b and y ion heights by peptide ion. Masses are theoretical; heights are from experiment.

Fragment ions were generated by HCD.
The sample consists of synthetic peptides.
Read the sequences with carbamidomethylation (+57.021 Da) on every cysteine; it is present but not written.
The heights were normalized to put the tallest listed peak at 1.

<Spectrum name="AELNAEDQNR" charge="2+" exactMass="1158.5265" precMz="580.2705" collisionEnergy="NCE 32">
<x>175.119 201.087 289.162 314.171 366.667 417.220 423.689 428.214 480.231 499.251 532.247 661.290 732.327 846.370 959.454</x>
<intensity>0.07 0.67 0.07 0.08 0.02 0.27 0.02 0.04 0.02 0.04 0.33 0.55 0.72 1.00 0.45</intensity>
<annotation>"y1+" "b2+" "y2+" "b3+" "y6++" "y3+" "y7++" "b4+" "y8++" "b5+" "y4+" "y5+" "y6+" "y7+" "y8+"</annotation>
</Spectrum>

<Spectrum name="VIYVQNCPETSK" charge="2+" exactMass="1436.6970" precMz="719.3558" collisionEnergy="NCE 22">
<x>147.113 213.160 234.145 335.193 376.223 475.292 482.214 531.748 561.288 603.350 613.280 669.822 717.393 721.319 835.361 877.424 963.420 1062.488 1103.519 1204.567 1225.552</x>
<intensity>0.03 0.40 0.10 0.07 0.44 0.18 0.10 0.07 0.24 0.09 1.00 0.09 0.06 0.15 0.32 0.07 0.51 0.34 0.02 0.02 0.48</intensity>
<annotation>"y1+" "b2+" "y2+" "y3+" "b3+" "b4+" "y8++" "y9++" "y5+" "b5+" "y10++" "y11++" "b6+" "y6+" "y7+" "b7+" "y8+" "y9+" "b9+" "b10+" "y10+"</annotation>
</Spectrum>

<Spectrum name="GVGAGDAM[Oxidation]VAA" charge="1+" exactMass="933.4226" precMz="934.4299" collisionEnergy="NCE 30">
<x>407.196 457.204 528.241 593.260 675.277 774.345 845.382</x>
<intensity>0.25 0.23 0.36 0.23 1.00 0.44 0.30</intensity>
<annotation>"y4+" "b6+" "b7+" "y6+" "b8+" "b9+" "b10+"</annotation>
</Spectrum>

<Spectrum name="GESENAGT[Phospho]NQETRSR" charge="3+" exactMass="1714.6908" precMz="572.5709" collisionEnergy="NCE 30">
<x>187.071 274.103 445.726 564.743 600.262 657.283 721.805 765.321</x>
<intensity>0.62 0.12 0.31 0.26 0.46 0.76 0.19 1.00</intensity>
<annotation>"b2+" "b3+" "y7++" "y9++" "y10++" "y11++" "y12++" "y13++"</annotation>
</Spectrum>

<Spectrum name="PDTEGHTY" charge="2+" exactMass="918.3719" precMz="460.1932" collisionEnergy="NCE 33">
<x>182.081 213.087 283.129 319.132 369.656 420.188 477.209 637.258 707.299 822.326</x>
<intensity>0.53 0.86 0.58 0.70 0.33 0.26 0.29 0.23 0.45 1.00</intensity>
<annotation>"y1+" "b2+" "y2+" "b6++" "b7++" "y3+" "y4+" "b6+" "y6+" "y7+"</annotation>
</Spectrum>